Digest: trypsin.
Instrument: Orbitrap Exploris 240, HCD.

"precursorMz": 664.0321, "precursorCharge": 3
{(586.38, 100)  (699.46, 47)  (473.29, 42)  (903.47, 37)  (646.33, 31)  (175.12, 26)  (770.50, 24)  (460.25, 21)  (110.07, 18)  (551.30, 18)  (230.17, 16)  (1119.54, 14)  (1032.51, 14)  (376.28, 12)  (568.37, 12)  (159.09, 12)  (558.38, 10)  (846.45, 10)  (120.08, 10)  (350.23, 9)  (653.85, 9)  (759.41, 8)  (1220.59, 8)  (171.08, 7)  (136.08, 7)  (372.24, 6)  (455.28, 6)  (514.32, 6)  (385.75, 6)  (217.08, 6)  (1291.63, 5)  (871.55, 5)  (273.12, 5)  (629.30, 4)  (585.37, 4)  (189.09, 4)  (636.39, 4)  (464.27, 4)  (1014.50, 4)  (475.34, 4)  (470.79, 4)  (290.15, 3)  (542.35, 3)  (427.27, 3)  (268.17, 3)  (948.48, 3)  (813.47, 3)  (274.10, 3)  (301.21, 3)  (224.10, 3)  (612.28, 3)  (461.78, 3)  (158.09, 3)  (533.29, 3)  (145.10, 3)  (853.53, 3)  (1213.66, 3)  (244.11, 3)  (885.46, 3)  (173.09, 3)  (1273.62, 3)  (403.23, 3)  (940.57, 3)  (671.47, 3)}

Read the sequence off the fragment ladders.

The 3+ precursor at m/z 664.0321 corresponds to a neutral mass of 1989.074 Da.

y ions read from the C-terminal end; the starting point is water plus a proton (19.018):
y1 175.12: +156.10 = R
y2 290.15: +115.03 = D
y3 403.23: +113.08 = L/I
y4 460.25: +57.02 = G
y5 646.33: +186.08 = W
y6 759.41: +113.08 = L/I
y7 846.45: +87.04 = S
y8 903.47: +57.02 = G
y9 1032.51: +129.04 = E
y10 1119.54: +87.03 = S
y11 1220.59: +101.05 = T
y12 1291.63: +71.04 = A
From the last y ion up to MH+: 698.45 = a gap, not read here

The b series goes from the N-terminus, and its starting value is a proton (1.007):
b1 301.21: +300.20 = A with the terminal +229.16
b2 372.24: +71.03 = A
b3 473.29: +101.05 = T
b4 586.38: +113.09 = L/I
b5 699.46: +113.08 = L/I
b6 770.50: +71.04 = A
b7 871.55: +101.05 = T

Matched peptide: (+229.16)-AATIIATSEGSLWGLDR. Calculated mass: 1989.073 Da. Telling L from I takes more than these masses.

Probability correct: 99%
Assigned peaks:
mz,ion
586.38,b4
699.46,b5
473.29,b3
903.47,y8
646.33,y5
175.12,y1
770.50,b6
460.25,y4
230.17,intact tag
1119.54,y10
1032.51,y9
568.37,b4-H2O
159.09,immonium W
558.38,a4
846.45,y7
759.41,y6
1220.59,y11
171.08,TS-H2O internal
372.24,b2
455.28,b3-H2O
217.08,SE internal
1291.63,y12
871.55,b7
273.12,y2-NH3
629.30,y5-NH3
189.09,TS internal
1014.50,y9-H2O
290.15,y2
274.10,SEG internal
301.21,b1
158.09,y1-NH3
145.10,AT-CO internal
853.53,b7-H2O
1213.66,b11-H2O
244.11,WG internal
885.46,y8-H2O
173.09,AT internal
1273.62,y12-H2O
403.23,y3
940.57,b8-H2O
671.47,a5